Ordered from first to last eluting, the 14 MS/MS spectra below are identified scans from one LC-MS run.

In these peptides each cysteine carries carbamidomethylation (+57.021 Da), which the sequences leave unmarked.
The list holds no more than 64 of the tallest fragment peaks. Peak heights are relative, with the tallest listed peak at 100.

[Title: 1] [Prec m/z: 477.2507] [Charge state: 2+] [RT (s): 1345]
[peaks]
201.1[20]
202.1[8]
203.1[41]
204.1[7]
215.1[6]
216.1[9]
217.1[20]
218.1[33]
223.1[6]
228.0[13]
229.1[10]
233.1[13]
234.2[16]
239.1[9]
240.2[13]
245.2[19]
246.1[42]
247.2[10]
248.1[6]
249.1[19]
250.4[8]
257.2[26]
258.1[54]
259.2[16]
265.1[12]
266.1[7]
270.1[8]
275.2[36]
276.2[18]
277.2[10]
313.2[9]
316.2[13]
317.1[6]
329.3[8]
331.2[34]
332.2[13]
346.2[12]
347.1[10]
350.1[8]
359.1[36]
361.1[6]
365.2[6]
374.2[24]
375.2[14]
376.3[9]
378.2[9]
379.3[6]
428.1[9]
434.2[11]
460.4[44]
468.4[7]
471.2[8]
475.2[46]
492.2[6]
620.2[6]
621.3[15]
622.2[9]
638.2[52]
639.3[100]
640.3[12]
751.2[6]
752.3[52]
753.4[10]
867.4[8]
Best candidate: SDIYTVQK
Reliability: 99%
Theoretical neutral mass: 952.4866 Da
Mass error: +0.3 ppm
Share of listed intensity explained: 24%
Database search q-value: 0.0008
From protein: Glycine betaine/carnitine/choline transport ATP-binding protein OpuCA (opuCA, O34992)
Peak assignments: b2 203.1, y2-H2O 257.2, y2 275.2, b3 316.2, y3 374.2, precursor-H2O++ 468.4, y4 475.2, y5-H2O 620.2, y5-NH3 621.3, y5 638.2, y6 751.2

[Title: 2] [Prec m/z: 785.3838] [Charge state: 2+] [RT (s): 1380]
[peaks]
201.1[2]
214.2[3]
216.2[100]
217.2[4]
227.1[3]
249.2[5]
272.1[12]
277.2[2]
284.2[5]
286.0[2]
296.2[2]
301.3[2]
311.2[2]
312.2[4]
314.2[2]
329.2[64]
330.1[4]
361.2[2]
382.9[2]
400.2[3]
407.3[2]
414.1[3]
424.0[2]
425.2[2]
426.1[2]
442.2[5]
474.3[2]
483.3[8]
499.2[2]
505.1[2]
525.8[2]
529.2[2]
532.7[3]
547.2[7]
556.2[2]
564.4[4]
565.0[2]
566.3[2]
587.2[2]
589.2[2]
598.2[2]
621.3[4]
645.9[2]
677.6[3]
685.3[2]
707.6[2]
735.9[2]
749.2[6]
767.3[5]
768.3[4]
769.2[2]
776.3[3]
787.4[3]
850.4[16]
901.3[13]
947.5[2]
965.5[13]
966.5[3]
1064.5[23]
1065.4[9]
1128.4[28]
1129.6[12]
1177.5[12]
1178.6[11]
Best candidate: SQIIYDTSDM(+15.99)KPR
Reliability: 99%
Theoretical neutral mass: 1568.7505 Da
Mass error: +1.6 ppm
Share of listed intensity explained: 62%
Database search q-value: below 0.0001
From protein: Nucleotide-binding protein YvcJ (yvcJ, O06973)
Peak assignments: b2 216.2, y2 272.1, b3-NH3 312.2, b3 329.2, y3 400.2, b4-NH3 425.2, b4 442.2, y8++ 483.3, y4 547.2, y10++ 621.3, y6 749.2, y7 850.4, y8-H2O 947.5, y8 965.5, y8 iso1 966.5, y9 1128.4, y9 iso1 1129.6

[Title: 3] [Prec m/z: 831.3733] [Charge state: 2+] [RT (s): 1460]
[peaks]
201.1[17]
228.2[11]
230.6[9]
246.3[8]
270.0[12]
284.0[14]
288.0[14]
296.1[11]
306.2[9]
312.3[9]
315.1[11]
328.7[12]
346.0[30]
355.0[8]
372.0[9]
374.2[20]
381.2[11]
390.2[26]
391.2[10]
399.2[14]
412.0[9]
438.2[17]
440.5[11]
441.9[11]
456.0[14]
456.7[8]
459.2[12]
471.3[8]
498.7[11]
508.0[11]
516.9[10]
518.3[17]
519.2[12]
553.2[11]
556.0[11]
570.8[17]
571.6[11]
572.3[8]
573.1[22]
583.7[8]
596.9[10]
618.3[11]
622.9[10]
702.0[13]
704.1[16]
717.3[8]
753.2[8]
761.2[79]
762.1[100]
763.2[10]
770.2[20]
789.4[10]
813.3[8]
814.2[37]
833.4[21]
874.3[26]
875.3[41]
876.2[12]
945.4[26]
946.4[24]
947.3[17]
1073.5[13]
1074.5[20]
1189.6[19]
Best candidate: EGDDGDQALGSVQGSAR
Reliability: 99%
Theoretical neutral mass: 1660.7289 Da
Mass error: +1.9 ppm
Share of listed intensity explained: 27%
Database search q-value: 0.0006
From protein: Uncharacterized protein YojO (yojO, O31849)
Peak assignments: y2 246.3, b3-H2O 284.0, y3-H2O 315.1, y8++ 381.2, y4 390.2, b5-H2O 456.0, y5 518.3, y7 704.1, b7 717.3, y8 761.2, b8-H2O 770.2, y9 874.3, y10 945.4, y11 1073.5

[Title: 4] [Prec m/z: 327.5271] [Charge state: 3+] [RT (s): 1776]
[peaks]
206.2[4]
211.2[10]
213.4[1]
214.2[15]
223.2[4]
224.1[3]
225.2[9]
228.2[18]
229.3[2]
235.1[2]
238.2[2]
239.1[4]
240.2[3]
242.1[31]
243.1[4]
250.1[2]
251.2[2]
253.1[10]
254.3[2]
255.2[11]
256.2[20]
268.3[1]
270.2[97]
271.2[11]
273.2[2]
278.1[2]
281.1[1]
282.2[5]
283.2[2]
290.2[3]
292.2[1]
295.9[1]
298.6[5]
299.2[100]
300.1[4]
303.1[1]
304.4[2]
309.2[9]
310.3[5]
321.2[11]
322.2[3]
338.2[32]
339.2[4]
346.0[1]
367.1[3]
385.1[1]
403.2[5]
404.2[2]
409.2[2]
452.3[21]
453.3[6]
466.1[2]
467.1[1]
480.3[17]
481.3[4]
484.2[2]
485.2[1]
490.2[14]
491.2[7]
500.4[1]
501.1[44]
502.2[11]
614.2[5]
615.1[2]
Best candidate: RLPLYYR
Reliability: 90%
Theoretical neutral mass: 979.5603 Da
Mass error: -0.9 ppm
Share of listed intensity explained: 42%
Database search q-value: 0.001
From protein: Redox-sensing transcriptional repressor Rex (rex, O05521)
Peak assignments: a2 242.1, b2-NH3 253.1, b2 270.2, y2 338.2, b3 367.1, b4 480.3, b4 iso1 481.3, y3 501.1, y3 iso1 502.2, y4 614.2, y4 iso1 615.1

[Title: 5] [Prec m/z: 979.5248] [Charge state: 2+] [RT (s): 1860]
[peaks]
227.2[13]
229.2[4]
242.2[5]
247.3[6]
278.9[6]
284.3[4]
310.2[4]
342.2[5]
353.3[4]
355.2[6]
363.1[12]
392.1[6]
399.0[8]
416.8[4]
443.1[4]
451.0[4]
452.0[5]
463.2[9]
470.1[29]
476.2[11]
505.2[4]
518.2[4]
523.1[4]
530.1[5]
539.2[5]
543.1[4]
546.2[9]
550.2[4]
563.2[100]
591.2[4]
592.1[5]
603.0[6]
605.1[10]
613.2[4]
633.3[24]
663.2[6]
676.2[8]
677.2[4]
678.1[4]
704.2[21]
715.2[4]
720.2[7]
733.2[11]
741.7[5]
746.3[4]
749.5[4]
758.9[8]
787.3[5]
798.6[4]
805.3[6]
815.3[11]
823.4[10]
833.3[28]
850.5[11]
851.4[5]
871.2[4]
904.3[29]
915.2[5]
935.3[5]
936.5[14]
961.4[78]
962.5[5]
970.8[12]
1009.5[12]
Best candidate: ILTNPSVSHGEPLHISEK
Reliability: 90%
Theoretical neutral mass: 1957.0269 Da
Mass error: +4.2 ppm
Share of listed intensity explained: 13%
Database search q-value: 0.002
From protein: Polyketide synthase PksJ (pksJ, P40806)
Peak assignments: b2 227.2, b3-H2O 310.2, y3 363.1, y4 476.2, y9++ 505.2, y14++ 758.9, y7 823.4, precursor-H2O++ 970.8, y9 1009.5

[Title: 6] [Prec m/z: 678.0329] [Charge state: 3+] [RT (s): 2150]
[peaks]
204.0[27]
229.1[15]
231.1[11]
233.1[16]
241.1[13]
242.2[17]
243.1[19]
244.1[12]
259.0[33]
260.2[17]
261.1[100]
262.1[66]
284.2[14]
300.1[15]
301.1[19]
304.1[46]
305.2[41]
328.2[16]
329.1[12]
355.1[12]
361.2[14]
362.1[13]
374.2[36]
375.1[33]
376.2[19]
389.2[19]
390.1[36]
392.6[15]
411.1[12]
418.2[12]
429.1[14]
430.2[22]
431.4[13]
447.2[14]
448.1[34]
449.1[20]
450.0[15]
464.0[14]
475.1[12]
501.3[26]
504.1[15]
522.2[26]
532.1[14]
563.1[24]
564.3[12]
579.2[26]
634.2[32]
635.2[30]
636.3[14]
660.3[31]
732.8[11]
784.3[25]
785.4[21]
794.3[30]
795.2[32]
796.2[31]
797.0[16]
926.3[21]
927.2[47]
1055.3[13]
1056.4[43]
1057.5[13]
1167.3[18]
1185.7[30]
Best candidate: LDVIQLHGDEKPADAAALR
Reliability: 90%
Theoretical neutral mass: 2031.0749 Da
Mass error: +1.0 ppm
Share of listed intensity explained: 11%
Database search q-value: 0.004
From protein: N-(5'-phosphoribosyl)anthranilate isomerase (trpF, P20167)
Peak assignments: b2 229.1, a3 300.1, b3 328.2, y4 430.2, y5 501.3, y11++ 579.2, y14++ 732.8, y8 784.3

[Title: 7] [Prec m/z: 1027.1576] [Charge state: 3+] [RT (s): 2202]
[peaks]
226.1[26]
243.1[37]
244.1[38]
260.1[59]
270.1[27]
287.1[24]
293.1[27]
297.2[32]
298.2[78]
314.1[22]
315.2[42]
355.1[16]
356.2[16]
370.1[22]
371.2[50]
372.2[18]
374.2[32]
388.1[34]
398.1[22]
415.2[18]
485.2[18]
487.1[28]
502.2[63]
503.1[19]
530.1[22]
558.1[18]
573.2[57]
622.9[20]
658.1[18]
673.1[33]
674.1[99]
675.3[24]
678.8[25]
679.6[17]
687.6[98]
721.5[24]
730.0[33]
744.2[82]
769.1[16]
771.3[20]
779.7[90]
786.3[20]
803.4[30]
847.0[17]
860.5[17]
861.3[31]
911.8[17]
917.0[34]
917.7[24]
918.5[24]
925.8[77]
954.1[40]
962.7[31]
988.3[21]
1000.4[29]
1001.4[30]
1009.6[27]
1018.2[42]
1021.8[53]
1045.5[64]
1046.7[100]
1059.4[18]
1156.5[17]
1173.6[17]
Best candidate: KWNEDNGRPFEIAYEGQGANETANQLK
Reliability: 99%
Theoretical neutral mass: 3078.4431 Da
Mass error: +2.5 ppm
Share of listed intensity explained: 49%
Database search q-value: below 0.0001
From protein: L-cystine-binding protein TcyK (tcyK, O34852)
Peak assignments: y2 260.1, a2 or y5++ 287.1, b2 315.2, y3-H2O 370.1, y3 388.1, y4-NH3 485.2, y4 502.2, y4 iso1 503.1, b4 558.1, y5 573.2, b10++ 622.9, b5 673.1, y6 674.1, y6 iso1 675.3, b13++ 779.7, y7-NH3 786.3, y7 803.4, b14++ 861.3, b15++ 925.8, b16++ 954.1, y9 988.3, b8 1000.4, b17++ 1018.2, y10 1045.5, b18++ 1046.7, y11-NH3 1156.5, y11 1173.6

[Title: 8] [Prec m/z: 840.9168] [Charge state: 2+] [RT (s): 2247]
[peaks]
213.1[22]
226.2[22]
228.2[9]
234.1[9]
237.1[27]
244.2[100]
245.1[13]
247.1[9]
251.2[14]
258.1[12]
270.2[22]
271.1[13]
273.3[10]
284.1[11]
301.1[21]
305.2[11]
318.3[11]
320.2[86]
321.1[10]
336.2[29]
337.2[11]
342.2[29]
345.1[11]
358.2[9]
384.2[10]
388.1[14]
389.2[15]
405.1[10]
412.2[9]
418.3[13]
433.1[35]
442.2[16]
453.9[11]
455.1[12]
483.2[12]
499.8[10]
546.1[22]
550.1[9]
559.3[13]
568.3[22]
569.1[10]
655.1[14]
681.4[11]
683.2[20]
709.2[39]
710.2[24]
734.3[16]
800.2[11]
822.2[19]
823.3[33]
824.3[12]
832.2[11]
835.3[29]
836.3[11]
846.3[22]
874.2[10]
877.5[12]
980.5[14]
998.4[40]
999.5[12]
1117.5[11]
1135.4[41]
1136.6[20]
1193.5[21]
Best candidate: DGFLLHYTSGSTGTPK
Reliability: 99%
Theoretical neutral mass: 1679.8155 Da
Mass error: +2.1 ppm
Share of listed intensity explained: 45%
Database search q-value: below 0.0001
From protein: Acetyl-coenzyme A synthetase (acsA, P39062)
Peak assignments: y2 244.2, b3 320.2, y3 345.1, y4-H2O 384.2, a4 405.1, y9++ 418.3, b4 433.1, y10++ 499.8, b5 546.1, y11++ 568.3, y13++ 681.4, b6 683.2, y8 734.3, y9 835.3, y9 iso1 836.3, b7 846.3, y10 998.4, y10 iso1 999.5, y11-H2O 1117.5, y11 1135.4, y11 iso1 1136.6

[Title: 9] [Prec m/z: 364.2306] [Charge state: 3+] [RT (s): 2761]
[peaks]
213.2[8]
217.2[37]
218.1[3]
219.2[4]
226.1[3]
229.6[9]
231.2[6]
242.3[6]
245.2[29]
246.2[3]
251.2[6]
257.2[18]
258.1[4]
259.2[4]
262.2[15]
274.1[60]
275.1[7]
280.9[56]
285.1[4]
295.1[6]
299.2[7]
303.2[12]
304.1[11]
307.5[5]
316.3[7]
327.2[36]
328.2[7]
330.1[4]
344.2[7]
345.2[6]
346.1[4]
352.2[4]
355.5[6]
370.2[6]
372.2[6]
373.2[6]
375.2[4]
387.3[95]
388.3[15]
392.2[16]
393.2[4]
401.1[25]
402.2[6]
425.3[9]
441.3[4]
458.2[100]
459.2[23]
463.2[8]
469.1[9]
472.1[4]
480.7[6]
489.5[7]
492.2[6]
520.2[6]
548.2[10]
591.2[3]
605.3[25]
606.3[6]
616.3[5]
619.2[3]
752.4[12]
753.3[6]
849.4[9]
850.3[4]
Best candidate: LKPFFALVR
Reliability: 99%
Theoretical neutral mass: 1089.6699 Da
Mass error: +0.1 ppm
Share of listed intensity explained: 48%
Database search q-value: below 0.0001
From protein: Multidrug resistance ABC transporter ATP-binding/permease protein BmrA (bmrA, O06967)
Peak assignments: y4++ 229.6, y2-NH3 257.2, y2 274.1, y5++ 303.2, y3-NH3 370.2, y3 387.3, y3 iso1 388.3, y7++ 425.3, y4 458.2, y4 iso1 459.2, y5 605.3, y5 iso1 606.3, y6 752.4, y6 iso1 753.3, y7 849.4, y7 iso1 850.3

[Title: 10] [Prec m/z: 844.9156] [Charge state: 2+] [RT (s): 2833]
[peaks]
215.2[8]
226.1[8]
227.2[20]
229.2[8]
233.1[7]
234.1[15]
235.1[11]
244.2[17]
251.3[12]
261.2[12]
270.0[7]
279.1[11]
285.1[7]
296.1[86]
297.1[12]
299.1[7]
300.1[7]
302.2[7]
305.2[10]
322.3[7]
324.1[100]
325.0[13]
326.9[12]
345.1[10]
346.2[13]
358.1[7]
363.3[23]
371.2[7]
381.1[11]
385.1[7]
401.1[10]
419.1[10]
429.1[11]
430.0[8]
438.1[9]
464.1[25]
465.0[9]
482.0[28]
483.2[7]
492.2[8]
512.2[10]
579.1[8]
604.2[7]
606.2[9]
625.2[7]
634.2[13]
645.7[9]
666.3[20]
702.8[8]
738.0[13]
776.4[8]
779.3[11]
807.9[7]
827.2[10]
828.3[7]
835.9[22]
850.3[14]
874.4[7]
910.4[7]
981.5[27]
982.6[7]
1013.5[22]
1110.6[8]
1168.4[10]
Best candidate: HWGTPEMAISSGIFR
Reliability: 99%
Theoretical neutral mass: 1687.8141 Da
Mass error: +1.5 ppm
Share of listed intensity explained: 48%
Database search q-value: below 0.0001
From protein: Uncharacterized protein YdhI (ydhI, O05501)
Peak assignments: a2 296.1, y2-NH3 305.2, y2 322.3, b2 324.1, b3 381.1, b4-H2O 464.1, b4-H2O iso1 465.0, b4 482.0, b4 iso1 483.2, y4 492.2, b9++ 512.2, y11++ 604.2, y6 666.3, y14++ 776.4, y7 779.3, precursor-H2O++ 835.9, y8 850.3, b8 910.4, y9 981.5, y9 iso1 982.6

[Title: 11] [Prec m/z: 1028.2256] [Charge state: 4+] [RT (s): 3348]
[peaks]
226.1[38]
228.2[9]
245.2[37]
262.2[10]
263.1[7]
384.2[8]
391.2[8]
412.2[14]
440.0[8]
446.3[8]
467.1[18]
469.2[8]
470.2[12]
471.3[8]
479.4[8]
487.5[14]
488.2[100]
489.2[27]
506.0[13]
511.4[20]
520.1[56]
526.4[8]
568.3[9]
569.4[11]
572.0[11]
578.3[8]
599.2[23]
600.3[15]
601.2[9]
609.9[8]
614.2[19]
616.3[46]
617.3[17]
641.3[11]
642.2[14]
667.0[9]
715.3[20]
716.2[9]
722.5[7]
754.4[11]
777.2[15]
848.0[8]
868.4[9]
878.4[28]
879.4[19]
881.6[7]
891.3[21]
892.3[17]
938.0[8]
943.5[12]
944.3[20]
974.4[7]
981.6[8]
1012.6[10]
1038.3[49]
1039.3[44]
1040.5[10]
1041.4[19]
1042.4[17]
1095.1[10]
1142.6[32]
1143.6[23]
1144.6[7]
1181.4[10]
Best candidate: SLEHFYNM(+15.99)PM(+15.99)PQWGGDLNSLNFDEITYYVKPSER
Reliability: 90%
Theoretical neutral mass: 4108.8612 Da
Mass error: +3.0 ppm
Share of listed intensity explained: 50%
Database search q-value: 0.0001
From protein: Iron-sulfur cluster assembly protein SufB (sufB, O32162)
Peak assignments: y3 391.2, b7++ 446.3, b4 467.1, y4 488.2, y4 iso1 489.2, b8++ 520.1, b9++ 568.3, b5 614.2, y5 616.3, y5 iso1 617.3, y6 715.3, y6 iso1 716.2, b12++ 754.4, b6 777.2, y7 878.4, y7 iso1 879.4, b7 891.3, b8 1038.3, y8 1041.4, y9 1142.6, y9 iso1 1143.6

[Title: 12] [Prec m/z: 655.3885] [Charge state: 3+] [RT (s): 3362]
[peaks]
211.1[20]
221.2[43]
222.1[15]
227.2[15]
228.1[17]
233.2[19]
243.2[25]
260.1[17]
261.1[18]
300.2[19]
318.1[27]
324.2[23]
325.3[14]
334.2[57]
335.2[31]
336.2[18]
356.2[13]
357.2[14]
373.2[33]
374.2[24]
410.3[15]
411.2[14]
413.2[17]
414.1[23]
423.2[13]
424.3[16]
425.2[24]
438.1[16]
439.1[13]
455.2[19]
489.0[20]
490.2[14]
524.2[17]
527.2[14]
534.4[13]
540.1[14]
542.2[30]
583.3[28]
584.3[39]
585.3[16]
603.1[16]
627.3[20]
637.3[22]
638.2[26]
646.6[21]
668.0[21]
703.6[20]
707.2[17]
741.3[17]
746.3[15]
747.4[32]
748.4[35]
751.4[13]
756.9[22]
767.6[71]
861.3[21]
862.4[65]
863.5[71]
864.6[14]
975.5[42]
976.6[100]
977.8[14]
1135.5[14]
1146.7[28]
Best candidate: GIFLGAAAGAALSLLHKPTR
Reliability: 90%
Theoretical neutral mass: 1963.1367 Da
Mass error: +3.5 ppm
Share of listed intensity explained: 16%
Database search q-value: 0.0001
From protein: Uncharacterized protein YfkI (yfkI, O34418)
Peak assignments: b3 318.1, y3-NH3 356.2, y3 373.2, b4-H2O 413.2, y5 638.2, y13++ 668.0, y14++ 703.6, y6 751.4, y16++ 767.6, y10 1135.5

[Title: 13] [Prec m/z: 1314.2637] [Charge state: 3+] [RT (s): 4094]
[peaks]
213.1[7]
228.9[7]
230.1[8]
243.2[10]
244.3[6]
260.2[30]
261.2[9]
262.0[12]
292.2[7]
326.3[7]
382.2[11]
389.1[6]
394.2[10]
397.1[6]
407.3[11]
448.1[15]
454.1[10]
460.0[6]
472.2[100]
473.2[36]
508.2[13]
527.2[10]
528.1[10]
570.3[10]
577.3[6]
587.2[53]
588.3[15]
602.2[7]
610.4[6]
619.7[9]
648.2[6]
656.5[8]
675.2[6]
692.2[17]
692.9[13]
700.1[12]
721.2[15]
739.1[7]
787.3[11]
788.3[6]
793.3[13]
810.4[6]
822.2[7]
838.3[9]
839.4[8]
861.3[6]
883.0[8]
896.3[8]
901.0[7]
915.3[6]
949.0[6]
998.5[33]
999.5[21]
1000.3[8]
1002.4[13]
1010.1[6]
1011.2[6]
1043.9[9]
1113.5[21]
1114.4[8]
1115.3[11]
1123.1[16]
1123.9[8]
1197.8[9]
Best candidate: M(+15.99)NWEDFYGPNLGYALELYDQYTQDPNSIDPDLK
Reliability: 90%
Theoretical neutral mass: 3939.7462 Da
Mass error: +5.9 ppm
Share of listed intensity explained: 55%
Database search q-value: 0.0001
From protein: 2-oxoglutarate dehydrogenase E1 component (odhA, P23129)
Peak assignments: y2-NH3 243.2, y2 260.2, b2 262.0, y7++ 394.2, b3 448.1, y4 472.2, y4 iso1 473.2, y5-NH3 570.3, b4 577.3, y5 587.2, y5 iso1 588.3, b5-NH3 675.2, b5 692.2, y7 787.3, y7 iso1 788.3, b6-NH3 822.2, y9 998.5, y9 iso1 999.5, b7 1002.4, y10 1113.5, y10 iso1 1114.4

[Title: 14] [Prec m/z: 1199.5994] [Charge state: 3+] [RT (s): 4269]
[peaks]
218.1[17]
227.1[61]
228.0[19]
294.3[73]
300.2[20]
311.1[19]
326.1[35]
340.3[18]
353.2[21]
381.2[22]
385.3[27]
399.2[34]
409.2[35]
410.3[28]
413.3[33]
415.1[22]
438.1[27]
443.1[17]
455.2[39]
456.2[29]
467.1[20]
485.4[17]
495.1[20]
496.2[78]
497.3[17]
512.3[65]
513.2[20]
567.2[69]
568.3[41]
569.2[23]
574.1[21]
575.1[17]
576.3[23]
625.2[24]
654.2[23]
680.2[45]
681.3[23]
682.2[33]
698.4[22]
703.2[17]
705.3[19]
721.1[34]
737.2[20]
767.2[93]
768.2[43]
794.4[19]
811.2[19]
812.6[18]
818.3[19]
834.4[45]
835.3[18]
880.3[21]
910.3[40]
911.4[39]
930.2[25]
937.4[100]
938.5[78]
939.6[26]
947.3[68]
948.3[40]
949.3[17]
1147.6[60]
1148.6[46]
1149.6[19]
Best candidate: LLIDSFEEPEVEGGILDVGCGYGPIGLSLASDFK
Reliability: 90%
Theoretical neutral mass: 3595.7644 Da
Mass error: +3.3 ppm
Share of listed intensity explained: 41%
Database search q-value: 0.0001
From protein: Uncharacterized protein YbxB (ybxB, P37872)
Peak assignments: b2 227.1, b3 340.3, y3 409.2, b4 455.2, y4 496.2, y4 iso1 497.3, y5 567.2, y6 680.2, y6 iso1 681.3, y7 767.2, y7 iso1 768.2, b7 818.3, y8 880.3, y9 937.4, b8 947.3, b8 iso1 948.3, y11 1147.6, y11 iso1 1148.6

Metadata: Source organism: Bacillus subtilis subsp. subtilis NCIB 3610 = ATCC 6051 = DSM 10. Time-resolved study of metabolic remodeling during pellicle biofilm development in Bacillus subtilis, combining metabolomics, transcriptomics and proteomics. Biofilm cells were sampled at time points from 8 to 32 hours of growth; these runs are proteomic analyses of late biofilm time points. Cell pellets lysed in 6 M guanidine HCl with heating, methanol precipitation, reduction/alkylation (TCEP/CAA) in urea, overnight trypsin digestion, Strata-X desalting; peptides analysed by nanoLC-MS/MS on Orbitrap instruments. Sample details: strain: NCIB 3610; material: pellicle biofilm cells; time: 32 h. Proteins were proteolysed with trypsin. Fragmentation | HCD. Expect fragment mass errors of up to 0.5 m/z.